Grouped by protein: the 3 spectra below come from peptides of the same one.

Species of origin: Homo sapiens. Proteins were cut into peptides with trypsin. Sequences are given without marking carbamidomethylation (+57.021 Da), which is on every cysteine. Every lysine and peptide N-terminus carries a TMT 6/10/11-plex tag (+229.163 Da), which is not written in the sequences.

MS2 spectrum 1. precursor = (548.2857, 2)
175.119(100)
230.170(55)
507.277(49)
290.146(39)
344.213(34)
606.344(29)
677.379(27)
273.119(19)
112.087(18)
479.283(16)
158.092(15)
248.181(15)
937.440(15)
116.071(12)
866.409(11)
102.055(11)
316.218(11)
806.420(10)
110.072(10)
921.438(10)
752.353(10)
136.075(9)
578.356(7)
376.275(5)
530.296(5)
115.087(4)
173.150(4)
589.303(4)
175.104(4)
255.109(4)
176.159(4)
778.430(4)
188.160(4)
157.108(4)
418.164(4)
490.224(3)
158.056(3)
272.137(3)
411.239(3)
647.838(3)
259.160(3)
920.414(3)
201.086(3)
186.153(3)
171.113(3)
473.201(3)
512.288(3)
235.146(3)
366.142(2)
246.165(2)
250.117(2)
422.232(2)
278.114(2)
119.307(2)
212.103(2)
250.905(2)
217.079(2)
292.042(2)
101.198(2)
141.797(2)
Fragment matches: {"175.119": "y1", "290.146": "y2", "490.224": "y4", "589.303": "y5", "752.353": "y6", "344.213": "b1", "507.277": "b2", "606.344": "b3", "677.379": "b4", "806.420": "b5", "921.438": "b6", "157.108": "y1-H2O", "158.092": "y1-NH3", "272.137": "y2-H2O", "273.119": "y2-NH3", "473.201": "y4-NH3", "316.218": "a1", "479.283": "a2", "578.356": "a3", "778.430": "a5", "171.113": "int(VA)", "201.086": "int(AE)", "102.055": "Imm-E", "112.087": "Imm-R-NH3", "136.075": "Imm-Y", "230.170": "intact tag"}
Peptide candidates: {"NYVAEDR": 0.98}

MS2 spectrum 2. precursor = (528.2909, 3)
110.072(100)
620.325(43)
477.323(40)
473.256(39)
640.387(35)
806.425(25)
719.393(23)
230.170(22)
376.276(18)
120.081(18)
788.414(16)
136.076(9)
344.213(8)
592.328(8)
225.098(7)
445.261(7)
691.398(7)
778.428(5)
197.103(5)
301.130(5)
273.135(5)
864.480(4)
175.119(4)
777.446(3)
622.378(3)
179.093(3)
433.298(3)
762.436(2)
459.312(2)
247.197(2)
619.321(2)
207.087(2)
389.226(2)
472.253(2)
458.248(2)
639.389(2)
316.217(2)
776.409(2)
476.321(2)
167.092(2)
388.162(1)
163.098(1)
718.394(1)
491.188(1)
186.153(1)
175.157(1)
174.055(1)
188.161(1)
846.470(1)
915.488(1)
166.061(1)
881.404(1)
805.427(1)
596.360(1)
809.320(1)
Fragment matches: {"376.276": "y1", "477.323": "y2", "640.387": "y3", "777.446": "y4", "389.226": "y4^2", "864.480": "y5", "344.213": "b1", "473.256": "b2", "620.325": "b3", "719.393": "b4", "806.425": "b5", "459.312": "y2-H2O", "622.378": "y3-H2O", "846.470": "y5-H2O", "788.414": "b5-H2O", "316.217": "a1", "445.261": "a2", "592.328": "a3", "691.398": "a4", "778.428": "a5", "197.103": "int(SH-CO)", "207.087": "int(SH-H2O)", "225.098": "int(SH)", "273.135": "int(HY-CO)", "301.130": "int(HY)", "388.162": "int(SHY)", "110.072": "Imm-H", "120.081": "Imm-F", "136.076": "Imm-Y", "230.170": "intact tag"}
Peptide candidates: {"NEFVSHYTK": 0.99}

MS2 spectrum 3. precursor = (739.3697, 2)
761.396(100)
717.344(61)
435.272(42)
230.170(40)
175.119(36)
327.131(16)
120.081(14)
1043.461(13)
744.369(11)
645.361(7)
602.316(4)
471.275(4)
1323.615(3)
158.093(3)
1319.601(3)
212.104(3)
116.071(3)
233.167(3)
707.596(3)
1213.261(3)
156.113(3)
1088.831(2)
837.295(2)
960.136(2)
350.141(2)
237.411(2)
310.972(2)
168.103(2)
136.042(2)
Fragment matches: {"175.119": "y1", "435.272": "y3", "761.396": "y6", "471.275": "b3", "602.316": "b4", "717.344": "b5", "1043.461": "b8", "158.093": "y1-NH3", "744.369": "y6-NH3", "212.104": "int(PN)", "327.131": "int(DPN)", "120.081": "Imm-F", "230.170": "intact tag"}
Peptide candidates: {"PGSMDPNDFLR": 0.99}

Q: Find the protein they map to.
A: Tyrosine-protein kinase FRK (FRK, P42685).

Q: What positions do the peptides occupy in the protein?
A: NYVAEDR (103-109), NEFVSHYTK (187-195), PGSMDPNDFLR (266-276).

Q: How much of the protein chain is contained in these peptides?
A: Sequence coverage: 27/505 residues, 5%.